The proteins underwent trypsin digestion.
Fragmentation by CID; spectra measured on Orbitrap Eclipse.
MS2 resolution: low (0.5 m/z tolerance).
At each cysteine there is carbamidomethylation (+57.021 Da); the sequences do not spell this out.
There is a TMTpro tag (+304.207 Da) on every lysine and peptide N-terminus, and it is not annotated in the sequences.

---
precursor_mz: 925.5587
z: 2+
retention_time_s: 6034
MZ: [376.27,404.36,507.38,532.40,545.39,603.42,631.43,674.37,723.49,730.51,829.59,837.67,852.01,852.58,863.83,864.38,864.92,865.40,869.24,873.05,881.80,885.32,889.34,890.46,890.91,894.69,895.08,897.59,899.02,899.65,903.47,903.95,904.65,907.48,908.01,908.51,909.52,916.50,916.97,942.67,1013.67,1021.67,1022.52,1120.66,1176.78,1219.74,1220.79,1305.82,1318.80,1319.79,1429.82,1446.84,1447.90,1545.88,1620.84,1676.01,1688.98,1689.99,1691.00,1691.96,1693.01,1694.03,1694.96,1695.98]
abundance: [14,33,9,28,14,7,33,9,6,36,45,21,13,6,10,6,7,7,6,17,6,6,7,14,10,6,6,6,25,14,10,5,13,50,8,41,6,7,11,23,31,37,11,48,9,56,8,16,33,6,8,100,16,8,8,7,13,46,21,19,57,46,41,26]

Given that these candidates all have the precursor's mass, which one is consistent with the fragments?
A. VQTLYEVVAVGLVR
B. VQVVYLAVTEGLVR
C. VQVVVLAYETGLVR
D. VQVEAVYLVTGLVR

The answer is C.

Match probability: 99%
Identified fragments: y13 at 1446.84; y11 at 1219.74; y10 at 1120.66; b5 at 829.59; y8 at 908.51; y9 at 1021.67; b4 at 730.51; b1 at 404.36; b3 at 631.43; y12 at 1318.80; b7 at 1013.67; b2 at 532.40; b6 at 942.67; y7 at 837.67; y13 isotope at 1447.90; b9 at 1305.82; y5 at 545.39; a1 at 376.27; y8-H2O at 890.46; y9 isotope at 1022.52; b8 at 1176.78; y6 at 674.37; y13-NH3 at 1429.82; y11 isotope at 1220.79; b13 at 1676.01; a3 at 603.42; precursor-H2O++ at 916.50; y12 isotope at 1319.79; y8 isotope at 909.52